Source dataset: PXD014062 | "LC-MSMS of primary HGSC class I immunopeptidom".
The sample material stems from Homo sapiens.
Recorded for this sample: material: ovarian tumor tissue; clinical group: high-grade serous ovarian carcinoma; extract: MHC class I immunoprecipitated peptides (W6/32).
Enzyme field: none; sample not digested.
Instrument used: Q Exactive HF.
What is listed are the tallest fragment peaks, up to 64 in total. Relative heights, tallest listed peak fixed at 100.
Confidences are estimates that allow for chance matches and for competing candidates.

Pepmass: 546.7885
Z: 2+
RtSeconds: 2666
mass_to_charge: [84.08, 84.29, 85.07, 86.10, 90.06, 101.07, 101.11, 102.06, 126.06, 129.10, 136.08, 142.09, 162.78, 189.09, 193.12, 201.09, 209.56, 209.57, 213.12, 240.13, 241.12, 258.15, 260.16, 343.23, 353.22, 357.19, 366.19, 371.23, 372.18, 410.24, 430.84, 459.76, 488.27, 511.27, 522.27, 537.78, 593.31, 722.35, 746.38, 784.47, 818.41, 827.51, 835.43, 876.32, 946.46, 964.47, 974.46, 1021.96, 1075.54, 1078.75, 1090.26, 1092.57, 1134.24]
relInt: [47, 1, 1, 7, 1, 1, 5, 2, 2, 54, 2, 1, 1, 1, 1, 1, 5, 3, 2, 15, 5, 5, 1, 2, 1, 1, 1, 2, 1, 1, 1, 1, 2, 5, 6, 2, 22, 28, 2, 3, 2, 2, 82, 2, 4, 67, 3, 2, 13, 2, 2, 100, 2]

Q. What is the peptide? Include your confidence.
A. KELEAFREA (very strong, 99%)

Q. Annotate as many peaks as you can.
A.
mz,ion
90.06,y1 +A
522.27,y4 +FRE
593.31,y5 +A
722.35,y6 +E
835.43,y7 +L
964.47,y8 +E
258.15,b2 +KE
371.23,b3 +L
201.09,y2-H2O
818.41,y7-NH3
946.46,y8-H2O
240.13,b2-H2O
241.12,b2-NH3
353.22,b3-H2O
101.11,a1
343.23,a3
1092.57,precursor
372.18,int(ELE)
84.08,immonium K-NH3
86.10,immonium L/I
102.06,immonium E

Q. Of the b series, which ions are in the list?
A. b2 and b3.

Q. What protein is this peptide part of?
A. Insulin-like growth factor 2 (IGF2, P01344), residues 144 to 152.